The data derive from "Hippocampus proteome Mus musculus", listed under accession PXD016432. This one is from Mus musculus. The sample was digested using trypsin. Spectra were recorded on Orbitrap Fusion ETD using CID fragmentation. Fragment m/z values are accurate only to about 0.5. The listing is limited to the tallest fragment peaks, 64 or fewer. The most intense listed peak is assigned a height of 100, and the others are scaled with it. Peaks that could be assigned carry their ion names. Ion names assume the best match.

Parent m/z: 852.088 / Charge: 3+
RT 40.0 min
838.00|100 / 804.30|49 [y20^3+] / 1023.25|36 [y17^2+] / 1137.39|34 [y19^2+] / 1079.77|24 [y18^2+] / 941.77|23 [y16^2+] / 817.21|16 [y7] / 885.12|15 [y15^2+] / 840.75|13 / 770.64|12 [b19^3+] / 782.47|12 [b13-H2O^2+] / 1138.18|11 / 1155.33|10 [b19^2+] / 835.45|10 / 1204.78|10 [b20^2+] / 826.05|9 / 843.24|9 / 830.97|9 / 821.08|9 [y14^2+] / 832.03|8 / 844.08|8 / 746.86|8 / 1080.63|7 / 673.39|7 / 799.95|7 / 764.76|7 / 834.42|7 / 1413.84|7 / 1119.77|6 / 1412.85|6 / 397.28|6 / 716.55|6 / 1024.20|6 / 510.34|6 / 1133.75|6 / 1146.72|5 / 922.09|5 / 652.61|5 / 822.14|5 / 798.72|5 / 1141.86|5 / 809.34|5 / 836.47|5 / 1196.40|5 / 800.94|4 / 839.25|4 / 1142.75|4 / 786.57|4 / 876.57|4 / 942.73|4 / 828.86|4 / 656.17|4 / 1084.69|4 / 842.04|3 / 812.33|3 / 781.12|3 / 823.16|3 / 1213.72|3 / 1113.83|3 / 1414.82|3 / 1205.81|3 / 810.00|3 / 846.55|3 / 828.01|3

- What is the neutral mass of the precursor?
  2553.242 Da, calculated as (m/z − 1.00728) × 3.

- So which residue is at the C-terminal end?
  Lysine, i.e. K.

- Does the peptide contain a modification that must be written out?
  Yes, this peptide carries carbamylation on the N-terminus.

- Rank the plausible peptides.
  [Carbamyl]-THDLYIQSHISENREEIEAVK, 0.85

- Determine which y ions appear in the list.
  y7, y14, y15, y16, y17, y18, y19 and y20.

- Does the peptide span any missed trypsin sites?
  It contains 1, located after R14.

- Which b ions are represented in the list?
  b19 and b20.